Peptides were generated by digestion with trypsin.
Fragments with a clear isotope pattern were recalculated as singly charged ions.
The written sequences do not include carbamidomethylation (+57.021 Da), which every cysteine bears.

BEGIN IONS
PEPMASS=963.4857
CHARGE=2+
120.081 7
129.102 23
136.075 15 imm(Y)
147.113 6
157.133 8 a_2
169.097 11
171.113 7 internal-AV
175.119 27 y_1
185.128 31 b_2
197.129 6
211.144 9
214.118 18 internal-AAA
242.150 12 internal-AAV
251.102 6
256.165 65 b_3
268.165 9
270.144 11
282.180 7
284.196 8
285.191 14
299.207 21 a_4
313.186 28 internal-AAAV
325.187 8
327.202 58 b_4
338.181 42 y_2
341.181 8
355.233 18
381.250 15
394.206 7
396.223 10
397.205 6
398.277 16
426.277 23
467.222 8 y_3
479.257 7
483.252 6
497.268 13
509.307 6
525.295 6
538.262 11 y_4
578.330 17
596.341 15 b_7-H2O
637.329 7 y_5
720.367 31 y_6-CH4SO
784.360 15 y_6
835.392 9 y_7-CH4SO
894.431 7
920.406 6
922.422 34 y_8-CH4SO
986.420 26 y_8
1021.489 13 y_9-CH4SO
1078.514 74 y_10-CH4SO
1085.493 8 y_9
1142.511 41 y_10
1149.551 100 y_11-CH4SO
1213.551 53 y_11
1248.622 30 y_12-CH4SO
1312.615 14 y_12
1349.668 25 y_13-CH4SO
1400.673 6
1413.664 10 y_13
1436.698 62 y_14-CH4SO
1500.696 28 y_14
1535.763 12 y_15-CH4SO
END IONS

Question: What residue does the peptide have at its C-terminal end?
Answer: That is arginine (R).

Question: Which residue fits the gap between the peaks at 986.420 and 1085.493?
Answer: They sit 99.073 apart, and that matches valine (V) (residue mass 99.068).

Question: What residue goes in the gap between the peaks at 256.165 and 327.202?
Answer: The gap comes to 71.037. The residue that fits is alanine (A), residue mass 71.037.

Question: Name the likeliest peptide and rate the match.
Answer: LAAAVSTVAGVSDM(+15.99)VAEYR (99%)

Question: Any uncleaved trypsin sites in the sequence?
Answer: Zero missed sites.

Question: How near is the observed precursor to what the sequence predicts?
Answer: The calculated m/z equals 963.4855; accordingly, the error equals +0.2 ppm.

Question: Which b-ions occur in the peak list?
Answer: b2, b3 and b4.